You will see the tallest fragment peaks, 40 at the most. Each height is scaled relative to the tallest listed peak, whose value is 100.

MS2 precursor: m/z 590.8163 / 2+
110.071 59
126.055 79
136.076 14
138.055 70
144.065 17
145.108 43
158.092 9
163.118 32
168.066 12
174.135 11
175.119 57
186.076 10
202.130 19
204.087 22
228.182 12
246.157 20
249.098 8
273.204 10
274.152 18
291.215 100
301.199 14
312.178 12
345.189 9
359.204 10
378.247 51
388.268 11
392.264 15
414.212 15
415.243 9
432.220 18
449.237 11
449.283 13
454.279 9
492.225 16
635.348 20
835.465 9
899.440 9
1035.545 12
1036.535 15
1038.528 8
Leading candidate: (itraq4)-EASLDETK(itraq4)
Est. probability: 95%
PTMs: an iTRAQ 4-plex tag on the N-terminus and an iTRAQ 4-plex tag on K8
Elemental formula: C44[13C]6H85N11[15N]2O19
Theoretical neutral mass: 1179.6227 Da
Order not shown by the fragments: L4-E6
Peak assignments: 145.11 whole tag | 246.16 a1 | 273.20 y1-H2O | 274.15 b1 | 291.22 y1 | 345.19 b2 | 392.26 y2 | 414.21 b3-H2O | 432.22 b3

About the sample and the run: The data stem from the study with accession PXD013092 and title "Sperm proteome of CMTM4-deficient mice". The biological material was derived from Mus musculus. Conditions of this sample: material: sperm; itraq mix: Cmtm4 knockout and wild type. Proteolysis was carried out with trypsin. The instrument in this experiment was Q Exactive.